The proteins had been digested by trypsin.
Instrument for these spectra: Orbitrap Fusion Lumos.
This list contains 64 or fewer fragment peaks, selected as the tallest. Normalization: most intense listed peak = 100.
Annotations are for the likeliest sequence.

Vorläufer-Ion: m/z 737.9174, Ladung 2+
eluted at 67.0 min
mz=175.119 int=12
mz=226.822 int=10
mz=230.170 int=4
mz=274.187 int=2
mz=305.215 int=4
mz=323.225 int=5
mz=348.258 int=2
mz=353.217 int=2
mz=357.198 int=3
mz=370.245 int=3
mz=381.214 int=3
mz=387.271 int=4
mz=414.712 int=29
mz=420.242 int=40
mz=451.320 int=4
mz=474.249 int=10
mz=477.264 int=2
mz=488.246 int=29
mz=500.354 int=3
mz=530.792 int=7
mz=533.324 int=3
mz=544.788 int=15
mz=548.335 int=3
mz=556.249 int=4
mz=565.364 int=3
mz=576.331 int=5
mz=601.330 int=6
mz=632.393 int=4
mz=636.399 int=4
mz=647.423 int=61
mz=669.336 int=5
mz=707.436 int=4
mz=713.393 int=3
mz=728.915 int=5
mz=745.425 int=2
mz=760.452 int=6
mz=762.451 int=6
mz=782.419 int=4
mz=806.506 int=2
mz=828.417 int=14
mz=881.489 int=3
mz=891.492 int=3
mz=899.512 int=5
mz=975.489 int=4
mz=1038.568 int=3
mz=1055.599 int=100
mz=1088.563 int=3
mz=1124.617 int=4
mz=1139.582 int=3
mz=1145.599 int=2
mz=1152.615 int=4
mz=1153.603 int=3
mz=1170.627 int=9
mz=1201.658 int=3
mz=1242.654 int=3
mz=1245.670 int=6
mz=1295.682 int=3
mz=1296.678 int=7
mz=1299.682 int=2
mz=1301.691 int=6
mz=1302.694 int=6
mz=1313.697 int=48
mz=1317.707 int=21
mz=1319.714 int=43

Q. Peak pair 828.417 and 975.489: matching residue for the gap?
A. A gap of 147.072 fits phenylalanine (F), residue mass 147.068.

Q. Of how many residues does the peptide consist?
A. The peptide has 10 residues.

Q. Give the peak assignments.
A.
175.119: y1 +R
274.187: y2 +V
387.271: y3 +L
500.354: y4 +I
647.423: y5 +F
762.451: y6 +D
899.512: y7 +H
1055.599: y9 +GV
420.242: b1 +[+304.2071]-N[+0.9840]
477.264: b2 +G
576.331: b3 +V
713.393: b4 +H
828.417: b5 +D
414.712: b5++
975.489: b6 +F
488.246: b6++
1088.563: b7 +I
544.788: b7++
1201.658: b8 +L
601.330: b8++
370.245: y3-NH3
745.425: y6-NH3
1038.568: y9-NH3
548.335: a3
728.915: precursor-H2O++
305.215: intact tag

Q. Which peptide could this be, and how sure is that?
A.
1. [+304.2071]-N[+0.9840]GVHDFILVR (99%)

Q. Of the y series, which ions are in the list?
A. y1, y2, y3, y4, y5, y6, y7 and y9.

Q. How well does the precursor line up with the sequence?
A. Expected m/z 737.9205; deviation -4.2 ppm.